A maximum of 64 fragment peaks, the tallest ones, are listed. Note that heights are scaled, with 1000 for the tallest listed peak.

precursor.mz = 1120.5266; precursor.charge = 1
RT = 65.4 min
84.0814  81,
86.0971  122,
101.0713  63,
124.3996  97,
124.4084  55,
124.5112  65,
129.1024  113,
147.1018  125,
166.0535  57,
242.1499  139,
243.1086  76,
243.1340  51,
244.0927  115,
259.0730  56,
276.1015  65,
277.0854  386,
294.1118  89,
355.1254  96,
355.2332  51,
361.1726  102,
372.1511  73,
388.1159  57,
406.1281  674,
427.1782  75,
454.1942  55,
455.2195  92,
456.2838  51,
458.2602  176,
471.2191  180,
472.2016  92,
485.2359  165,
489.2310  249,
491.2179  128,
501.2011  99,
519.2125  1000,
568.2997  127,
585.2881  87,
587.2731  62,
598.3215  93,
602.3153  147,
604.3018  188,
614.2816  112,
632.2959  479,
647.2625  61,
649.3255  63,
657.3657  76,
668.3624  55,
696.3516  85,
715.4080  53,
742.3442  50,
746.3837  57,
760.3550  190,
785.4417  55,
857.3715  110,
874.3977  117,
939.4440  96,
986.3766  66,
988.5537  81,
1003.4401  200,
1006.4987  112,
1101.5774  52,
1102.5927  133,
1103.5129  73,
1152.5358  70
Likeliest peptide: M[+15.9949]EELLQNEV
Confidence: 0.90
Close rivals: n/a
PTMs: oxidation on M1
Formula: C46H77N11O19S
Monoisotopic mass: 1119.5118 Da
Error: +6.7 ppm
Explained intensity: 69%
Bonds covered: 7 of 8
Protein: Protein phosphatase 1 regulatory subunit 12A (PPP1R12A, O14974)
Protein positions: 151-159
Organism: Homo sapiens
Order taken from the database: M1-E2
Labelled peaks:
519.2125: b4
406.1281: b3
632.2959: b5
277.0854: b2
489.2310: y4
1003.4401: b8
760.3550: b6
604.3018: a5
471.2191: y4-H2O
485.2359: int. LQNE
602.3153: y5
242.1499: int. LQ
491.2179: a4
568.2997: b5-CH4SO
86.0971: immonium L/I
874.3977: b7
244.0927: int. NE
614.2816: b5-H2O
857.3715: b7-NH3
361.1726: y3
501.2011: b4-H2O
939.4440: b8-CH4SO
472.2016: y4-NH3
585.2881: y5-NH3
696.3516: b6-CH4SO
243.1086: int. QN
372.1511: int. QNE
101.0713: immonium Q
243.1340: int. EL
355.2332: int. LLQ
742.3442: b6-H2O

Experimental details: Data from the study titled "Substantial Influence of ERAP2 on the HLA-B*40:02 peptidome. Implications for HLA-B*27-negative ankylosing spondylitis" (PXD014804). The sample material stems from Homo sapiens. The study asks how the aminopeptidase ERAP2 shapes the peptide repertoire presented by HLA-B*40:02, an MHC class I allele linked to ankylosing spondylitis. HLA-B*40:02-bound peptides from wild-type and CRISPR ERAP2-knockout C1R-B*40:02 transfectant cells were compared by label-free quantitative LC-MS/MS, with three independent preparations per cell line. Conditions of this sample: strain: HMy2.C1R transfected with HLA-B*40:02; material: B lymphoblastoid cells; extract: HLA class I-bound peptides (W6/32 immunoaffinity, acid elution). Proteolytic digestion was not part of the sample preparation. MS instrument: Q Exactive | fragmentation: HCD.